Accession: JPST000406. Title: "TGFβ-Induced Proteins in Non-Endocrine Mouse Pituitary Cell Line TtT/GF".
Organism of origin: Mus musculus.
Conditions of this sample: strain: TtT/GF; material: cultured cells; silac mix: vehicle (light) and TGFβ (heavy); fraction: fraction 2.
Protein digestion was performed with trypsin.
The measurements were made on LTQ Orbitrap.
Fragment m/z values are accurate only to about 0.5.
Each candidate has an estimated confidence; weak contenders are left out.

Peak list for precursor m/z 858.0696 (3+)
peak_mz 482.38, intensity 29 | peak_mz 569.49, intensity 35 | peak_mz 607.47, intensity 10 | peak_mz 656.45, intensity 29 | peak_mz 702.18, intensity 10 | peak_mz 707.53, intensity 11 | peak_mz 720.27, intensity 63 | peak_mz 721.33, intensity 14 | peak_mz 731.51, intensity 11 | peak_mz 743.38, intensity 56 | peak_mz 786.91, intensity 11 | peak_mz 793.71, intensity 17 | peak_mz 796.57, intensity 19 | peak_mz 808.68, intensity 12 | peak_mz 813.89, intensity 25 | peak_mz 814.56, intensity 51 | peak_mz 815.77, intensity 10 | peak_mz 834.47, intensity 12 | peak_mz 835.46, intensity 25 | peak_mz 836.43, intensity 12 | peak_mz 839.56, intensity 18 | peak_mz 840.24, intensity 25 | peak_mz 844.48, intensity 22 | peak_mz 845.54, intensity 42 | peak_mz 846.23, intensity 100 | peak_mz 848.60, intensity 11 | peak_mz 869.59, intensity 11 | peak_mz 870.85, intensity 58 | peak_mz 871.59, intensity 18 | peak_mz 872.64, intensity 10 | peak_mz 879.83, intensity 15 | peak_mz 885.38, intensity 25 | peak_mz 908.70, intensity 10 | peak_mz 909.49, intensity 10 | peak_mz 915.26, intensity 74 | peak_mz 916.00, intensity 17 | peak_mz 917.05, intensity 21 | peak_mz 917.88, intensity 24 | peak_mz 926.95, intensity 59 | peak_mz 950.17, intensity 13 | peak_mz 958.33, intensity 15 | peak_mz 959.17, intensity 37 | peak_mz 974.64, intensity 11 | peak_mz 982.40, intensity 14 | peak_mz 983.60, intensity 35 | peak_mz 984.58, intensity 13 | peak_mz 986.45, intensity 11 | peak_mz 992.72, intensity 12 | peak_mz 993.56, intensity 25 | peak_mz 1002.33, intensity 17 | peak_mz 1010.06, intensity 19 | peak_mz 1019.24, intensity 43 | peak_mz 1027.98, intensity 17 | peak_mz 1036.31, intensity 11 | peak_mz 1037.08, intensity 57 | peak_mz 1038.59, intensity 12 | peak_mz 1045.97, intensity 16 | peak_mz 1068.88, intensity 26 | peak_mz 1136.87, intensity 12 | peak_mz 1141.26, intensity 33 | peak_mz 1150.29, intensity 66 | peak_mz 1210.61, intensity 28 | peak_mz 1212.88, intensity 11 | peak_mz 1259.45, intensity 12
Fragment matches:
915.26  b16++
1150.29  y21++
720.27  b6
926.95  y17++
1037.08  b19-H2O++
743.38  y7
814.56  y8
1019.24  y19++
959.17  b17++
983.60  y18++
569.49  y5
482.38  y4
656.45  y6
1210.61  b22++
1068.88  y20++
885.38  y9
835.46  b7
844.48  b14++
1045.97  b19++
721.33  b6 M+1
982.40  b8
950.17  b17-H2O++
836.43  b7 M+1
731.51  y14++
869.59  y16++
986.45  y10
607.47  b5
Leading candidate: LC[Carbamidomethyl]YVALDFEQEM[Oxidation]ATAASSSSLEK[Label:13C(6)] - 99%
PTMs: carbamidomethylation on C2, oxidation on M12 and a heavy SILAC label on K23
Theoretical neutral mass: 2571.1816 Da
Mass error: +2.1 ppm
Share of listed intensity explained: 55%
Cleavages seen: 16 of 22
Neutral mass: 2571.187 Da
Order not fixed by the main ion series: L1-C2, Q10-A13, S20-E22